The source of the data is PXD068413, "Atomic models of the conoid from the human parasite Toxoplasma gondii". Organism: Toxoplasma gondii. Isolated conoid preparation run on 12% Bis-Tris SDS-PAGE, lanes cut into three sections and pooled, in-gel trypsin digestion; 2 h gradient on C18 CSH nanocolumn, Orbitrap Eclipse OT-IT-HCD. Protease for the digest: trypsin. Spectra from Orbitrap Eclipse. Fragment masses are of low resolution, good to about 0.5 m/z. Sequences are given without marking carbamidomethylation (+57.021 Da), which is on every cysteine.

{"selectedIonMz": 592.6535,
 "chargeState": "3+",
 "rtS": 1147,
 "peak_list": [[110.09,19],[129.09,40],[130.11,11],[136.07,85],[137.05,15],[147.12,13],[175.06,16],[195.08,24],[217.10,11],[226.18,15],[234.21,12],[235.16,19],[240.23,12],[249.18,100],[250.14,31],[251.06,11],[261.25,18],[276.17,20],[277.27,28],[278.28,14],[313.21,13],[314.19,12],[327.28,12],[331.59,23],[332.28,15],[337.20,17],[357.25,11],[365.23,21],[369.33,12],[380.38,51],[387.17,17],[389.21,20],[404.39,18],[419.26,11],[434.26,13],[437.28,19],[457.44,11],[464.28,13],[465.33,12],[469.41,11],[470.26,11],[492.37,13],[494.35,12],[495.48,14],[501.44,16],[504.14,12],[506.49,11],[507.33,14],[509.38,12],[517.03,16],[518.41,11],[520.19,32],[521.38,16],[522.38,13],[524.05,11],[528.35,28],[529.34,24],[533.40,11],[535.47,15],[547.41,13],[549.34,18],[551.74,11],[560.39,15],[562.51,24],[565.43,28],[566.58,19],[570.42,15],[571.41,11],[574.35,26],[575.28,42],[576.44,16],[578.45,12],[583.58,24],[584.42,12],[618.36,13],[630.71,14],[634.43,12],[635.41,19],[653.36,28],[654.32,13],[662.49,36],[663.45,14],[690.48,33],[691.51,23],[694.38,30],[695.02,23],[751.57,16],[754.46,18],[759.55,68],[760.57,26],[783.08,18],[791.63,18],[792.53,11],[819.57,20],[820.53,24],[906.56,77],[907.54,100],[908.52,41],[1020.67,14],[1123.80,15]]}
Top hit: GHHSPHPGPLPPPVPPR 99%
Calculated mass: 1774.9380 Da; Precursor error: +0.4 ppm; Backbone bonds with an ion: 9 of 16; Source protein: Transmembrane protein (TGME49_247520, A0A125YZ28); Taxon: Toxoplasma gondii
Peak identities: 369.33 y3+ | 565.43 y5+ | 662.49 y6+ | 759.55 y7+ | 380.38 y7++ | 1123.80 y11+ | 562.51 y11++ | 791.63 y15++ | 195.08 b2+ | 332.28 b3+ | 419.26 b4+ | 653.36 b6+ | 327.28 b6++ | 404.39 b8++ | 509.38 b10++ | 547.41 y5-H2O+ | 110.09 H immonium | 654.32 b6+ M+1 | 663.45 y6+ M+1 | 760.57 y7+ M+1